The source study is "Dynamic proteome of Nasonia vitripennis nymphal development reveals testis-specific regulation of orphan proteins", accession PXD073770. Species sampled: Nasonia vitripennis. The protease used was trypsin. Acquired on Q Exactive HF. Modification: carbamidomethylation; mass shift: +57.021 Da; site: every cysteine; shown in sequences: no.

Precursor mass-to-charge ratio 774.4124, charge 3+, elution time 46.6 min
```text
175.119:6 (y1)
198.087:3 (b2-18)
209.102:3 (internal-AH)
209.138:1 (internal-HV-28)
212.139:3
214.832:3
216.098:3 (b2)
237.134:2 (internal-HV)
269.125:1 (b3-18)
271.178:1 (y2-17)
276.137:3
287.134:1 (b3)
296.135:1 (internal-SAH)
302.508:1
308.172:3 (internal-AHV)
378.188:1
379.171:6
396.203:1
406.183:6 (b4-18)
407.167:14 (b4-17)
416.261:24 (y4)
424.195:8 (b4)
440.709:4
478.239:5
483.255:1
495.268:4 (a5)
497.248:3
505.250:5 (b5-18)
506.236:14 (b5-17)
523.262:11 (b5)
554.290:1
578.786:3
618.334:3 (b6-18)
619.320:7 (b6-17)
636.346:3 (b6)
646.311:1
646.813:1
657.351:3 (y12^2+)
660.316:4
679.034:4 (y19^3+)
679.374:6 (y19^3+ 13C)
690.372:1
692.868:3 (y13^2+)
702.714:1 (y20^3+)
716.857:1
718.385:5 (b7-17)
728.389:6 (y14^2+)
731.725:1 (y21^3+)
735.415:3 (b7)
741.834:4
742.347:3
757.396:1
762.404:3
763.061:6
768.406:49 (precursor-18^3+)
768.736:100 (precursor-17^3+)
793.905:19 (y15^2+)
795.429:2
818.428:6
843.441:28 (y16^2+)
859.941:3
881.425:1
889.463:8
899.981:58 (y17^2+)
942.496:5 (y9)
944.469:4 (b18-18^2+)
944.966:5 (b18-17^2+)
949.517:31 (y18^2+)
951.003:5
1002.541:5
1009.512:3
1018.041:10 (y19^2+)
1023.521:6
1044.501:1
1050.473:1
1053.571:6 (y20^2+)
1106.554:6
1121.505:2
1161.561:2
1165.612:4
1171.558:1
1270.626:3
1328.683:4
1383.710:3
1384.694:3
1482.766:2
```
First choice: QSAHVIVMAATNRPNSIDGALR [99%]
Matched intensity: 78% | Cleavages seen: 13 of 21 | Protein match: vesicle-fusing ATPase (A0A7M7G6V3) | Position in protein: 335-356 | Organism: Nasonia vitripennis | Precursor neutral mass: 2320.215 Da | Order taken from the database: T11-R13, P14-D18, G19-L21